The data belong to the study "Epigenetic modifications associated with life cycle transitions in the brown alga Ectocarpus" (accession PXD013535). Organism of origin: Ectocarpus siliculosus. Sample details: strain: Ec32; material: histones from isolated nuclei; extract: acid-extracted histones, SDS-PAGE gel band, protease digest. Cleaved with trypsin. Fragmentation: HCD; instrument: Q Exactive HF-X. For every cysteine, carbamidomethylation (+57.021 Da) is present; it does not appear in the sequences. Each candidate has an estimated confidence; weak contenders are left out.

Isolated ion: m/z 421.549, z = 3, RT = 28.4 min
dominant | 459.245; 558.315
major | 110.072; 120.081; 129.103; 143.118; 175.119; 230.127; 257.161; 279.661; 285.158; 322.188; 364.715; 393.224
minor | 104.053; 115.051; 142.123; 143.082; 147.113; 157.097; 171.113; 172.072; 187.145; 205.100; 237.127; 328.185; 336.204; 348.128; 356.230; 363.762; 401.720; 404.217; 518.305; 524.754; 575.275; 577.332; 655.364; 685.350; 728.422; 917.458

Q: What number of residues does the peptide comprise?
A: The peptide has 10 residues.

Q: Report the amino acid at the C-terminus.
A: Arginine [R].

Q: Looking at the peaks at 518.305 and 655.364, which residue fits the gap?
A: The spacing comes out at 137.059. That corresponds to histidine (H), residue mass 137.059.

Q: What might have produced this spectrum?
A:
1. LTMDFHTNKR | 99%

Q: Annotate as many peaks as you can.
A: M immonium (104.053); H immonium (110.072); F immonium (120.081); y1 (175.119); a2 (187.145); y5 2+ (328.185); y6 2+ (401.720); y4 (518.305); y8 2+ (524.754); y9 2+ (575.275); y5 (655.364); y7 (917.458)
Probably mixed in: GGGIVHFR (2+), giving b2 (115.051); b3 (172.072); b4 (285.158); y2 (322.188); y3 (459.245); y4 (558.315); y6 (728.422)